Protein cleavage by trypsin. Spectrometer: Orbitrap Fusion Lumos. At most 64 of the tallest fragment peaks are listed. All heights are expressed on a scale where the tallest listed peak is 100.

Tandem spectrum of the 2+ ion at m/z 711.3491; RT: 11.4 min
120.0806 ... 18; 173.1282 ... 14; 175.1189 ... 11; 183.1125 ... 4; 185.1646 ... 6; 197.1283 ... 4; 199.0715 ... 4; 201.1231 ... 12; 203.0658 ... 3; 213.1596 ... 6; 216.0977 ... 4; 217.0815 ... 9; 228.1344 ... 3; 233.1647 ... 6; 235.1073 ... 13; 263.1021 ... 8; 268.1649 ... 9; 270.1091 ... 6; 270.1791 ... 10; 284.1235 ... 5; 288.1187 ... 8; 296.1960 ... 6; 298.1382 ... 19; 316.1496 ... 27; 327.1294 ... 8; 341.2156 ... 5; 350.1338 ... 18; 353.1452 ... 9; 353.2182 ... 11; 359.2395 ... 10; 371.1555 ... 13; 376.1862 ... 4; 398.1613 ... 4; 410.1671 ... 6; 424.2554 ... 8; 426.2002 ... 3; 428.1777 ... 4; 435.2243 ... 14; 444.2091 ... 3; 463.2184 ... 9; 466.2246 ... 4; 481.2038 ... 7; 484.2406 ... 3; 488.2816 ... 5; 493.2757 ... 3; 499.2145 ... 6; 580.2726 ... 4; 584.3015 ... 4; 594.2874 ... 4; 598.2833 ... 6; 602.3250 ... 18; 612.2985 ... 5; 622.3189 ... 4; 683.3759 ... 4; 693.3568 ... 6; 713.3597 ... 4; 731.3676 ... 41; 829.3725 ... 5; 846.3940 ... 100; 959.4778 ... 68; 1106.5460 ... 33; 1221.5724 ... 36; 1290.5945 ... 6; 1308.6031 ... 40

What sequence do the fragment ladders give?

A neutral mass of 1420.684 Da follows from the precursor at m/z 711.3491 with charge 2+.

y ions in order from the C-terminus, measured from water plus a proton (19.018):
y1 175.1189: +156.1011 = R
y3 359.2395: +184.1206 = a mass that would fit A + L/I
y4 488.2816: +129.0421 = E
y5 602.3250: +114.0434 = N
y6 731.3676: +129.0426 = E
y7 846.3940: +115.0264 = D
y8 959.4778: +113.0838 = L/I
y9 1106.5460: +147.0682 = F
y10 1221.5724: +115.0264 = D
y11 1308.6031: +87.0307 = S
The gap from the last y ion to the whole peptide (MH+) is 113.09, which corresponds to L/I

Start at 1.007 (a proton) and follow the b series from the N-terminus:
b2 201.1231: +200.1158 = a mass that would fit L/I + S, or T + V
b3 316.1496: +115.0265 = D
b4 463.2184: +147.0688 = F

What the steps support is LSDFLDENE[gap 184.1206]R; they leave the rest open. Mass does not tell L from I, so L stands for either.

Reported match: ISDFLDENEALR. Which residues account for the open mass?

AL weighs 184.121, for the gap of 184.1206.
Whole peptide: calculated 1420.683 Da, measured 1420.684.

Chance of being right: 99%
What each peak is: [(846.3940, "y7"), (959.4778, "y8"), (731.3676, "y6"), (1308.6031, "y11"), (1221.5724, "y10"), (1106.5460, "y9"), (316.1496, "b3"), (298.1382, "b3-H2O"), (602.3250, "y5"), (350.1338, "internal SDF"), (120.0806, "imm. F"), (173.1282, "a2"), (435.2243, "a4"), (235.1073, "internal DF-CO"), (201.1231, "b2"), (175.1189, "y1"), (359.2395, "y3"), (463.2184, "b4"), (263.1021, "internal DF"), (1290.5945, "y11-H2O"), (488.2816, "y4"), (829.3725, "y7-NH3"), (376.1862, "internal DFL"), (183.1125, "b2-H2O"), (713.3597, "y6-H2O"), (203.0658, "internal SD")]